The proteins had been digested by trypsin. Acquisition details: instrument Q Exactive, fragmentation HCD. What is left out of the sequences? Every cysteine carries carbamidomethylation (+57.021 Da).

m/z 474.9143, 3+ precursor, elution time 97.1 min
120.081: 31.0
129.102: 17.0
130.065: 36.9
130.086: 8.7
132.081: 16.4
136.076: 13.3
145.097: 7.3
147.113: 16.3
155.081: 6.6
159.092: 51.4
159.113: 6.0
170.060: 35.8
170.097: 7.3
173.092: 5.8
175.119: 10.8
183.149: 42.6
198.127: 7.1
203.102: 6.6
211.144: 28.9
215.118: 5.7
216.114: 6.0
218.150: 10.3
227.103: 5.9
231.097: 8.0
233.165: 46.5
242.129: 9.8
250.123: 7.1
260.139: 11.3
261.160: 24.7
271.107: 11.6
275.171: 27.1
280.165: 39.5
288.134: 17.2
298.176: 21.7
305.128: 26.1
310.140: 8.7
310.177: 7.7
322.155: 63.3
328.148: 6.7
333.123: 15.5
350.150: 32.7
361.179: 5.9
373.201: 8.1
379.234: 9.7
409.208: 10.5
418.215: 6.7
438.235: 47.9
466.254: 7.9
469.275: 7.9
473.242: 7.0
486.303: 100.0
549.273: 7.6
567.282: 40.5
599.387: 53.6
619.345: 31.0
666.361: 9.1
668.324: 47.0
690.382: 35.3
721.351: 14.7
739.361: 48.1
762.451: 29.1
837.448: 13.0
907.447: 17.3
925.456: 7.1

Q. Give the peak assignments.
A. [(147.113, "y1"), (218.150, "y2"), (275.171, "y3"), (438.235, "y4"), (567.282, "y5"), (668.324, "y6"), (739.361, "y7"), (925.456, "y9"), (288.134, "b2"), (129.102, "y1-H2O"), (130.086, "y1-NH3"), (721.351, "y7-H2O"), (361.179, "y7-H2O(2+)"), (907.447, "y9-H2O"), (666.361, "b6-H2O"), (260.139, "a2"), (280.165, "PLS-H2O internal"), (298.176, "PLS internal"), (136.076, "immonium Y"), (159.092, "immonium W")]

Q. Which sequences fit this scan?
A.
  WTPLSVATEYGAK, confident
Probable second peptide in the scan: LFAPLFDK (2+), giving b2 261.160, y3 409.208, y5 619.345, y6 690.382, y7 837.448